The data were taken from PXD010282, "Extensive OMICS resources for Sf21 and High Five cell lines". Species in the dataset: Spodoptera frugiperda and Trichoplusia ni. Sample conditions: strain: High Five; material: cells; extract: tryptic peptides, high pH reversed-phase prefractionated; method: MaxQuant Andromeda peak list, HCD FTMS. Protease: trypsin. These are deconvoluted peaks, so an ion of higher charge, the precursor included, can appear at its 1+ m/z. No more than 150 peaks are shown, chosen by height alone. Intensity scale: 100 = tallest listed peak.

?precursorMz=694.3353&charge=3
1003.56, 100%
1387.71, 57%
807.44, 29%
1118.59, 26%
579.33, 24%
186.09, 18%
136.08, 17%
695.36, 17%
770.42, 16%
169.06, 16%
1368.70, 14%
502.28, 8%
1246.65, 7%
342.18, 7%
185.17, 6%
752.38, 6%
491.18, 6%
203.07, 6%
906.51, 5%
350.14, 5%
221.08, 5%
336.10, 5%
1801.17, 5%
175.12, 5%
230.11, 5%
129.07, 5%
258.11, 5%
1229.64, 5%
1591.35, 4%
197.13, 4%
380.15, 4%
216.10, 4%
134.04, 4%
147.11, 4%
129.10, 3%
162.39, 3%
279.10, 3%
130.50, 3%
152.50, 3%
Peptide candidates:
* GQQTYDAAQDPVLN[+0.9840]EFKR: 0.98
Modified residues: deamidation on N14 | Elemental formula: C90H137N25O32 | Calculated mass: 2079.9861 Da | Bond coverage: 9 of 17 | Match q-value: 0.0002 | Protein: Probable rRNA-processing protein EBP2 homolog (LOC113495264, A0A7E5VN60) | Protein positions: 100-117 | Residues the ladder does not order: G1-Q2, Q3-Y5, D6-A8, L13-N14, E15-K17
Peaks accounted for:
* 136.08 = imm(Y)
* 169.06 = b2-NH3+
* 175.12 = y1+
* 186.09 = b2+
* 197.13 = int PV
* 230.11 = int QT
* 258.11 = int DAA
* 350.14 = int YDA
* 502.28 = y8++
* 579.33 = y4+
* 752.38 = y13++
* 807.44 = y6+
* 906.51 = y7+
* 1003.56 = y8+
* 1118.59 = y9+
* 1246.65 = y10+